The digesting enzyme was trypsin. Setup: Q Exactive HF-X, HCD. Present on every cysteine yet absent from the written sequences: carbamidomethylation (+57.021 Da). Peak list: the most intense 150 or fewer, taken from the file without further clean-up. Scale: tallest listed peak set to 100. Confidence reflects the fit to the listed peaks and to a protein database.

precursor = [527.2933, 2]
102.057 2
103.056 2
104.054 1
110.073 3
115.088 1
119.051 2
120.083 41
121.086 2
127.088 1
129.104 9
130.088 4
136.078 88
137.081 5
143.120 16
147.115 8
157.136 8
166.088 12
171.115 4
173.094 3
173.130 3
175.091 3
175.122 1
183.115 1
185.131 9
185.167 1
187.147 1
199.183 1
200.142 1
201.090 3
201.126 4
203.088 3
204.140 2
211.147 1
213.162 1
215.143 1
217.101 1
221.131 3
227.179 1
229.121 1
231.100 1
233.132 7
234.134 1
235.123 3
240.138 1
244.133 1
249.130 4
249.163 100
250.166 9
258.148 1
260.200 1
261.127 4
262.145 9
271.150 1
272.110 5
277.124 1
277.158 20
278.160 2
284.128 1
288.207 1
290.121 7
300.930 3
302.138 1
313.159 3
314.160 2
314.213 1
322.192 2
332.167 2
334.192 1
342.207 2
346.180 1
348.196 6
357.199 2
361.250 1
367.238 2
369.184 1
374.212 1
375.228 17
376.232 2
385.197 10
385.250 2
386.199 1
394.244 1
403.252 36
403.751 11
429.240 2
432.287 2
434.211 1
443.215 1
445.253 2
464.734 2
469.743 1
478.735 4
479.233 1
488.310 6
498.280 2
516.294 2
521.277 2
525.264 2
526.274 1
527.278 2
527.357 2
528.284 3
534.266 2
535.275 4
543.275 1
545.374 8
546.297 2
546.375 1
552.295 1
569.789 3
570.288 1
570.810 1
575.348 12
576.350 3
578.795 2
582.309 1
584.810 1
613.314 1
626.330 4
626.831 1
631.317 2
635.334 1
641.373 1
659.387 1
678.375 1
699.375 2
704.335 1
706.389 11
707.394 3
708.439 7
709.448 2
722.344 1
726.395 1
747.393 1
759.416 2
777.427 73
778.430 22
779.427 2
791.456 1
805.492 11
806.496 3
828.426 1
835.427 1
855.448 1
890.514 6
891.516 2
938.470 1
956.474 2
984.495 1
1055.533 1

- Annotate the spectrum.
  104.054 [imm. M], 129.104 [y1-H2O], 130.088 [y1-NH3], 136.078 [imm. Y], 137.081 [imm. Y M+1], 147.115 [y1], 157.136 [int(IA-CO)], 173.130 [int(SI-CO)], 175.091 [int(AM-CO)], 183.115 [int(SI-H2O)], 185.131 [int(IA)], 199.183 [int(IL-CO)], 201.126 [int(SI)], 203.088 [int(AM)], 227.179 [int(IL)], 229.121 [int(LD)], 244.133 [y2-H2O], 249.163 [a2], 250.166 [a2 M+1], 262.145 [y2], 272.110 [int(AMS-H2O)], 277.158 [b2], 278.160 [b2 M+1], 290.121 [int(AMS)], 314.160 [int(MSI-H2O)], 314.213 [int(SIL)], 332.167 [int(MSI)], 342.207 [int(ILD)], 348.196 [b3], 375.228 [y3], 376.232 [y3 M+1], 429.240 [int(SILD)], 445.253 [int(MSIL)], 488.310 [y4], 575.348 [y5], 576.350 [y5 M+1], 706.389 [y6], 707.394 [y6 M+1], 759.416 [y7-H2O], 777.427 [y7], 778.430 [y7 M+1], 779.427 [y7 M+2], 890.514 [y8], 891.516 [y8 M+1]

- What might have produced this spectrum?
  1. YIAMSILDK | 0.99

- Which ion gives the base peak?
  Identity of m/z 249.163: a2 - the first 2 residues (YI), charge 1+, minus CO.

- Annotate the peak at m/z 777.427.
  m/z 777.427 is due to y7, that is, the last 7 residues (AMSILDK), charge 1+.

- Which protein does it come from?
  16S rRNA (cytosine(967)-C(5))-methyltransferase (rsmB, A0AAW8R7F2, Carnobacterium divergens), residues 18 to 26 (other genes whose proteins hold it: 1).